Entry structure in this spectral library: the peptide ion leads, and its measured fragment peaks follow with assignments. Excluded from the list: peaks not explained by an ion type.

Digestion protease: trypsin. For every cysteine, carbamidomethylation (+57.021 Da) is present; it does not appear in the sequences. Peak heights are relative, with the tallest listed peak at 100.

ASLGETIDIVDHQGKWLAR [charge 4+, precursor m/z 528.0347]
730.444 | 100.0% <y6+>
858.500 | 96.5% <y7+>
995.558 | 90.3% <y8+>
841.472 | 67.8% <y7-NH3+>
330.169 | 39.0% <internal TID>
545.322 | 38.7% <y4+>
381.157 | 29.5% <internal DHQ>
270.112 | 28.0% <internal GET-H2O>
713.416 | 23.3% <y6-NH3+>
1110.582 | 22.4% <y9+>
498.283 | 20.4% <y8++>
555.800 | 18.3% <y9++>
673.422 | 17.8% <y5+>
246.156 | 17.5% <y2+>
229.130 | 16.2% <y2-NH3+>
288.119 | 16.2% <internal GET>
359.243 | 15.6% <y3+>
1210.657 | 14.8% <y10+ iso1>
1093.565 | 14.3% <y9-NH3+>
500.262 | 12.3% <internal QGKW>
1209.660 | 12.3% <y10+>
342.211 | 12.1% <y3-NH3+>
443.253 | 8.9% <internal TIDI>
438.177 | 8.8% <internal DHQG>
480.226 | 8.6% <internal VDHQ>
710.886 | 8.0% <y12-NH3++>
596.328 | 7.6% <y10-H2O++>
ID confidence: high, 99%

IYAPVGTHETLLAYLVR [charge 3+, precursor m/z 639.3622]
621.380 | 100.0% <y5+>
948.591 | 95.9% <y8+>
1078.638 | 93.9% <y9+ iso1>
734.462 | 91.9% <y6+>
1077.636 | 91.1% <y9+>
1214.700 | 86.0% <y10+>
847.550 | 70.3% <y7+>
550.339 | 55.1% <y4+>
621.306 | 52.8% <internal PVGTHE>
277.154 | 45.1% <b2+>
607.851 | 43.3% <y10++>
492.263 | 38.1% <internal PVGTH>
425.180 | 37.5% <internal GTHE>
249.161 | 37.3% <a2+>
1372.759 | 29.2% <y12+>
784.951 | 26.7% <y14++>
368.162 | 24.5% <internal THE>
1059.624 | 21.5% <y9-H2O+>
350.150 | 20.8% <internal THE-H2O>
481.243 | 20.4% <internal HETL>
254.151 | 17.0% <internal PVG>
348.194 | 15.8% <b3+>
686.884 | 15.4% <y12++>
257.161 | 14.8% <y2-NH3+>
1315.743 | 14.8% <y11+>
387.273 | 14.4% <y3+>
533.312 | 12.3% <y4-NH3+>
968.497 | 10.7% <b9+>
ID confidence: high, 99%

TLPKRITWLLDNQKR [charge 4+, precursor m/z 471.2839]
773.438 | 100.0% <y6+>
660.350 | 95.7% <y5+>
545.321 | 42.7% <y4+>
782.477 | 16.9% <internal PKRITW>
528.295 | 15.9% <y4-NH3+>
303.215 | 15.2% <y2+>
886.509 | 14.6% <y7+>
401.220 | 11.9% <internal ITW>
596.393 | 11.6% <b5+>
289.694 | 11.3% <b5-H2O++>
691.459 | 9.6% <b6-H2O+>
578.383 | 9.3% <b5-H2O+>
709.479 | 9.3% <b6+>
ID confidence: high, 99%